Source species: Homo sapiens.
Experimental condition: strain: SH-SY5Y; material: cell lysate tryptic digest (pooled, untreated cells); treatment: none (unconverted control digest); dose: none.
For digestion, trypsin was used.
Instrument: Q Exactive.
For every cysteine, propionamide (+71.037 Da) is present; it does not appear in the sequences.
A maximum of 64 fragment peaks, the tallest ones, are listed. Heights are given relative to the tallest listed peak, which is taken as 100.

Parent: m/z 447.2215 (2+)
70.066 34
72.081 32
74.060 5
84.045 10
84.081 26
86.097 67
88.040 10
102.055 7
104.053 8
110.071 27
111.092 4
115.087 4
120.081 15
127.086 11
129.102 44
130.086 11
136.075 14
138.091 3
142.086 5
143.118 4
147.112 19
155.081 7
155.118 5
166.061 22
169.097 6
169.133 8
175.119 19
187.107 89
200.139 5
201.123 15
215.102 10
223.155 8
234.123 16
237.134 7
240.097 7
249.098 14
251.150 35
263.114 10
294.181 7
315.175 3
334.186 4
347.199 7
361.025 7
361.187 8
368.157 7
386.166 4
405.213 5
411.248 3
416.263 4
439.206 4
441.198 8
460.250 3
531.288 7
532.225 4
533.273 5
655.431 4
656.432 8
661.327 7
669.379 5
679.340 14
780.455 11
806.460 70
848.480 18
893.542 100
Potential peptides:
* DVEQQFK - 85%
* anything else - 15%
Modifications: none
Molecular formula: C39H60N10O14
Monoisotopic mass: 892.4290 Da
Precursor mass error: -0.7 ppm
Cleavages seen: 3 of 6
Taxon: Homo sapiens
Neutral mass: 892.428 Da
Order not shown by the fragments: D1-V2, E3-Q5
Matched peaks: a(2) = 187.107, y(1)-H2O = 129.102, V immonium = 72.081, K-NH3 immonium = 84.081, y(1) = 147.112, F immonium = 120.081, y(5) = 679.340, y(1)-NH3 = 130.086, b(2) = 215.102, E-H2O immonium = 84.045, a(1) = 88.040, y(2) = 294.181, E immonium = 102.055, y(5)-H2O = 661.327, internal EQQ-H2O = 368.157, y(4)-NH3 = 533.273, y(3)-NH3 = 405.213, internal EQQ = 386.166